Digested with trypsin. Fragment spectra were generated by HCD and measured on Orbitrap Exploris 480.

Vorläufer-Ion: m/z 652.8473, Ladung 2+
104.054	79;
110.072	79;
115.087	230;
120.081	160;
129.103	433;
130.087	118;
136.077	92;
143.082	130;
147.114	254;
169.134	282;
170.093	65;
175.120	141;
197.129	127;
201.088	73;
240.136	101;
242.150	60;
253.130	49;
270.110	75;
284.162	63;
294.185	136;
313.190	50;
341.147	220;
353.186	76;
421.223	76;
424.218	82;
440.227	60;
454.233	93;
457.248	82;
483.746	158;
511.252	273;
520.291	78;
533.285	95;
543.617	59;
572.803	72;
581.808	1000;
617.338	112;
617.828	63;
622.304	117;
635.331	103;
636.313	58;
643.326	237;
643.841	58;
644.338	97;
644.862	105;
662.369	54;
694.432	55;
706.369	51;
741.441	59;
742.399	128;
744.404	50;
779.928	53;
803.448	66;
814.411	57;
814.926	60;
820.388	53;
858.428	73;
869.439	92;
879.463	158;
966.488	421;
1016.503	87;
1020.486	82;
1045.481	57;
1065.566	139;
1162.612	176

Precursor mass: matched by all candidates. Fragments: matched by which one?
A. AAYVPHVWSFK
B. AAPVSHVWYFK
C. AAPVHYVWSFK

AAPVSHVWYFK, candidate B. b and y ions matched in the spectrum: 5 for A, 16 for B and 10 for C.

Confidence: near certain
Ions assigned: 581.808 = y9++ | 129.103 = y1-H2O | 966.488 = y7 | 169.134 = int PV-CO | 147.114 = y1 | 643.326 = y4 | 115.087 = a2 | 1162.612 = y9 | 120.081 = imm. F | 879.463 = y6 | 483.746 = y7++ | 1065.566 = y8 | 294.185 = y2 | 143.082 = b2 | 742.399 = y5 | 197.129 = int PV | 130.087 = y1-NH3 | 617.338 = y10++ | 240.136 = b3 | 644.338 = precursor-NH3++ | 533.285 = y8++ | 136.077 = imm. Y | 457.248 = y3 | 110.072 = imm. H | 520.291 = int PVSHV | 421.223 = int PVSH | 572.803 = y9-H2O++ | 284.162 = int PVS | 440.227 = y6++ | 643.841 = precursor-H2O++ | 662.369 = b7 | 706.369 = int PVSHVW